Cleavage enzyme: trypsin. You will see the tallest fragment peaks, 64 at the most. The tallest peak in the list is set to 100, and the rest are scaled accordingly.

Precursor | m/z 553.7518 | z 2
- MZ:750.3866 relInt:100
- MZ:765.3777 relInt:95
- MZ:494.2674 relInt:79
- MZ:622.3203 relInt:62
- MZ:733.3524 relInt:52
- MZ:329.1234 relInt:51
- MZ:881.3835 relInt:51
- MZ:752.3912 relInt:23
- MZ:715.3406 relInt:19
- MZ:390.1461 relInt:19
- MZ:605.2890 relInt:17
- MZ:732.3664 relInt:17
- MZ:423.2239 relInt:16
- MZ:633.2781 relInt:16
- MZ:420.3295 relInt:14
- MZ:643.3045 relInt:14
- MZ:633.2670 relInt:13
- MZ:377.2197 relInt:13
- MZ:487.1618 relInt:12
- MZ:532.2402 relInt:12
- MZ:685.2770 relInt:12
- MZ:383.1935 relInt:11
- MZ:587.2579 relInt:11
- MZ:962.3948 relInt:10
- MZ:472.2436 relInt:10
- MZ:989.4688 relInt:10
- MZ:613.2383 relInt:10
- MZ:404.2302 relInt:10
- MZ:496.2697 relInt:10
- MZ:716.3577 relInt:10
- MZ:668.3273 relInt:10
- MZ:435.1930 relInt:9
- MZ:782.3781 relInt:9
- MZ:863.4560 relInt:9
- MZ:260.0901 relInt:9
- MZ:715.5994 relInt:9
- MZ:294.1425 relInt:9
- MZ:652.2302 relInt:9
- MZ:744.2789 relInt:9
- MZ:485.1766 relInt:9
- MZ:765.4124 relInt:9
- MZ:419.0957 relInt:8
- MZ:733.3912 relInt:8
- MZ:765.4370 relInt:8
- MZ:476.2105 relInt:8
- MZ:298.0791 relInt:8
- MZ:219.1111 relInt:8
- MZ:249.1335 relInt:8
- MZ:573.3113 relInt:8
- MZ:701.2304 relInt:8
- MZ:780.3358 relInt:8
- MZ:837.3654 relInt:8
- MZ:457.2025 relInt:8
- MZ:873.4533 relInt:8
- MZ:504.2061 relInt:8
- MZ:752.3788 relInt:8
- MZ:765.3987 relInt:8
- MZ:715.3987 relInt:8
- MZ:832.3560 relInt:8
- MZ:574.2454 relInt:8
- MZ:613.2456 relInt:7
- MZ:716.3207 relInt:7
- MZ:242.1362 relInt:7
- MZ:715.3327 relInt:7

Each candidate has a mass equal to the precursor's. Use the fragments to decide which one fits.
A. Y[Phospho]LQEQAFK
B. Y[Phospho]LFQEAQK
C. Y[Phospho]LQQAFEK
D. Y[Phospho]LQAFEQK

C. Matching b and y ions: 4 for A, 2 for B, 7 for C and 4 for D.

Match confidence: almost certain
Labelled peaks: 329.1234 [a2] | 423.2239 [y3] | 476.2105 [int(QAFE)] | 485.1766 [b3] | 494.2674 [y4] | 605.2890 [y5-NH3] | 613.2383 [b4] | 622.3203 [y5] | 732.3664 [y6-H2O] | 733.3524 [y6-NH3] | 750.3866 [y6] | 863.4560 [y7]